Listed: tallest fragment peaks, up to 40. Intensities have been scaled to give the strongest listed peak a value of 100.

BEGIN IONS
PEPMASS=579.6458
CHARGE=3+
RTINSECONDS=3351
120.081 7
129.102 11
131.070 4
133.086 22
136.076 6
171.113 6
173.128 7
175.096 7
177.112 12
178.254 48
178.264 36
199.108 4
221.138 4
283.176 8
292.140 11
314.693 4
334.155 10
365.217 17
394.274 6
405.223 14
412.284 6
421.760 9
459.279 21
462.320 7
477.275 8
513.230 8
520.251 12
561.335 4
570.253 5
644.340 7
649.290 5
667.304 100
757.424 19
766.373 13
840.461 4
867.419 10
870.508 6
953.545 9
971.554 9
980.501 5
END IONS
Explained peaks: y6 667.304, b7 757.424, internal PGHL 405.223, y7 766.373, internal PGHLD 520.251, internal PGH 292.140, y8 867.419, y6 2+ 334.155, b9 971.554, b9-H2O 953.545, b9-H2O 2+ 477.275, y4 513.230, internal PGK 283.176, b6 644.340, imm. Y 136.076, a2 171.113, b8 870.508, y9 980.501, y6-H2O 649.290, y5 570.253, b2 199.108
Top hit: TPGKPYILTVPGHLDE - almost certain
Chemical formula: C80H125N19O24 | Precursor mass error: +0.6 ppm | Share of listed intensity explained: 54% | Neutral mass: 1735.916 Da

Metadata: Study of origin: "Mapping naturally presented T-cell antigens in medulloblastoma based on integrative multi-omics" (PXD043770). The sample comes from Homo sapiens. Experimental condition: material: brain tumor tissue; clinical group: medulloblastoma; extract: HLA class II immunoprecipitation (Tü39 and L243). Enzyme: none (no digestion step). The instrument was Orbitrap Fusion Lumos, and the fragmentation method was HCD.